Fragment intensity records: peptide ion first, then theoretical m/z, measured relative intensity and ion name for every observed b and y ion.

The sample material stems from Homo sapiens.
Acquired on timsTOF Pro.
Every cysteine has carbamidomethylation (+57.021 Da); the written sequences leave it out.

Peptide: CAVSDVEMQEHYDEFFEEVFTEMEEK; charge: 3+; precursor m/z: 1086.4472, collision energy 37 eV
```
1058.917 | 999 b17++
1012.466 | 931 y8
1313.535 | 890 y20++
331.143 | 862 b3
1246.506 | 807 b20++
1513.633 | 725 y24++
913.397 | 698 y7
536.238 | 671 y4
232.075 | 643 b2
1141.508 | 643 y9
533.202 | 616 b5
1491.593 | 616 b24++
782.847 | 588 y12++
1556.115 | 547 b25++
920.861 | 424 b15++
1270.551 | 397 y10
994.396 | 370 b16++
1363.070 | 370 y21++
1427.072 | 342 b23++
1564.688 | 342 y12
761.313 | 329 b7
1183.494 | 329 y18++
1249.014 | 315 y19++
405.198 | 301 y3
632.271 | 287 b6
643.761 | 287 b11++
766.329 | 287 y6
1297.030 | 287 b21++
1123.438 | 150 b18++
1172.972 | 150 b19++
418.175 | 137 b4
665.281 | 137 y5
```

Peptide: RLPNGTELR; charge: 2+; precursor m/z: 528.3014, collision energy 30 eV
```
786.410 | 999 y7
768.400 | 692 b7
575.315 | 615 y5
639.357 | 538 b6
288.203 | 500 y2
899.495 | 471 y8
270.192 | 442 b2
538.310 | 394 b5
881.484 | 365 b8
417.246 | 279 y3
689.358 | 211 y6
367.245 | 202 b3
```

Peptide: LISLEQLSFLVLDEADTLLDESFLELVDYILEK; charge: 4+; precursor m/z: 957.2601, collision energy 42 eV
```
227.175 | 999 b2
389.239 | 933 y3
1031.577 | 723 b9
314.207 | 670 b3
1113.575 | 644 y19++
617.850 | 605 y10++
780.414 | 486 y6
1234.693 | 486 y10
797.477 | 342 b7
556.334 | 315 b5
427.292 | 302 b4
1243.730 | 263 b11
684.393 | 145 b6
665.387 | 131 y5
879.482 | 131 y7
1144.661 | 131 b10
```

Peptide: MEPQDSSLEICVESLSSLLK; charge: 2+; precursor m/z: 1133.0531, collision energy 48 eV
```
486.202 | 999 b4
260.197 | 827 y2
547.345 | 812 y5
888.377 | 812 b8
601.229 | 749 b5
975.572 | 671 y9
1377.729 | 640 y12
1135.603 | 593 y10
876.504 | 546 y8
747.461 | 375 y7
1130.503 | 172 b10
688.261 | 156 b6
1577.845 | 156 y14
```

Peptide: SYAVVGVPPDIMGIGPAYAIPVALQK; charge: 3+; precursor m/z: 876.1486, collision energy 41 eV
```
655.414 | 999 y6
976.040 | 767 y19++
577.298 | 616 b6
927.513 | 576 y18++
421.208 | 559 b4
768.498 | 551 y7
670.900 | 543 y13++
1002.598 | 527 y9
839.535 | 400 y8
459.293 | 368 y4
520.277 | 360 b5
1170.688 | 352 y11
388.255 | 312 y3
322.140 | 256 b3
676.366 | 168 b7
1227.710 | 88 y12
```

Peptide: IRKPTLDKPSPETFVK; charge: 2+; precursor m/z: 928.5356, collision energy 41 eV
```
824.499 | 999 b7
1136.679 | 652 b10
952.594 | 638 b8
1147.599 | 541 y10
720.393 | 513 y6
1032.572 | 458 y9
904.477 | 444 y8
494.297 | 361 y4
709.472 | 361 b6
1586.879 | 361 y14
1049.647 | 305 b9
495.340 | 139 b4
```

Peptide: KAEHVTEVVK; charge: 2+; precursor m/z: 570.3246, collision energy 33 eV
```
811.467 | 999 y7
894.468 | 886 b8
940.510 | 886 y8
666.357 | 859 b6
345.250 | 802 y3
795.400 | 774 b7
474.292 | 760 y4
329.182 | 732 b3
575.340 | 605 y5
565.309 | 591 b5
246.181 | 408 y2
466.241 | 366 b4
993.536 | 366 b9
674.408 | 324 y6
1011.547 | 310 y9
```

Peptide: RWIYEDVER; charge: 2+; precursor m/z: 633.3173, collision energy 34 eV
```
403.230 | 999 y3
863.405 | 732 b6
647.299 | 686 y5
748.378 | 564 b5
518.257 | 526 y4
923.447 | 473 y7
1091.516 | 442 b8
456.272 | 381 b3
810.363 | 381 y6
619.335 | 359 b4
962.473 | 320 b7
343.188 | 290 b2
1109.526 | 214 y8
```

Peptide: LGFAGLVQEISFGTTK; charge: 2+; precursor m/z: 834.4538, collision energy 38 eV
```
1010.515 | 999 y9
640.330 | 860 y6
1109.584 | 754 y10
882.457 | 753 y8
559.324 | 716 b6
318.181 | 542 b3
446.240 | 491 b5
753.414 | 481 y7
658.392 | 478 b7
553.298 | 410 y5
406.230 | 344 y4
389.218 | 331 b4
248.160 | 241 y2
786.451 | 225 b8
1279.689 | 201 y12
1028.578 | 153 b10
349.208 | 151 y3
915.493 | 126 b9
1222.668 | 93 y11
1262.678 | 72 b12
1319.699 | 68 b13
1350.726 | 51 y13
1497.795 | 37 y14
1115.609 | 34 b11
1521.795 | 16 b15
```

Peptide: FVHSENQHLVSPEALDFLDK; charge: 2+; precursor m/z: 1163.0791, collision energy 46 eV
```
522.292 | 999 y4
471.235 | 780 b4
375.224 | 739 y3
979.438 | 657 b8
384.203 | 588 b3
714.321 | 561 b6
842.379 | 561 b7
1134.568 | 561 y10
637.319 | 534 y5
600.278 | 438 b5
1047.536 | 397 y9
821.440 | 383 y7
1191.591 | 301 b10
```

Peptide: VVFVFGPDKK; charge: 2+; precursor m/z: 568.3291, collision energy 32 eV
```
691.377 | 999 y6
544.309 | 753 y5
937.514 | 632 y8
790.446 | 458 y7
346.213 | 340 b3
487.287 | 245 y4
275.208 | 218 y2
445.281 | 170 b4
199.144 | 154 b2
1036.583 | 95 y9
390.235 | 55 y3
592.349 | 52 b5
649.371 | 47 b6
```

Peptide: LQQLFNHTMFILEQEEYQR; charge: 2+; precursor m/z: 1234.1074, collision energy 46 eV
```
483.293 | 999 b4
744.404 | 973 b6
1113.551 | 714 b9
1373.703 | 649 b11
370.208 | 610 b3
881.463 | 558 b7
981.427 | 558 y7
242.150 | 480 b2
852.385 | 389 y6
724.326 | 324 y5
1354.664 | 298 y10
595.283 | 285 y4
630.361 | 272 b5
1260.619 | 169 b10
303.178 | 156 y2
466.241 | 156 y3
982.510 | 143 b8
1207.595 | 143 y9
1094.511 | 130 y8
```

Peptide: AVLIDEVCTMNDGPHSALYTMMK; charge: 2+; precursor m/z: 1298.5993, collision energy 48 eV
```
740.419 | 999 b7
673.305 | 937 y5
284.197 | 749 b3
397.281 | 562 b4
641.350 | 500 b6
512.308 | 458 b5
1235.591 | 208 y11
1361.608 | 208 b12
```

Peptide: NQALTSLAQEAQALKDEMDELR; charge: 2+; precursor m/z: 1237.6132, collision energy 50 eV
```
314.146 | 999 b3
532.273 | 721 y4
427.230 | 632 b4
792.356 | 619 y6
417.246 | 303 y3
528.278 | 139 b5
1035.478 | 126 y8
```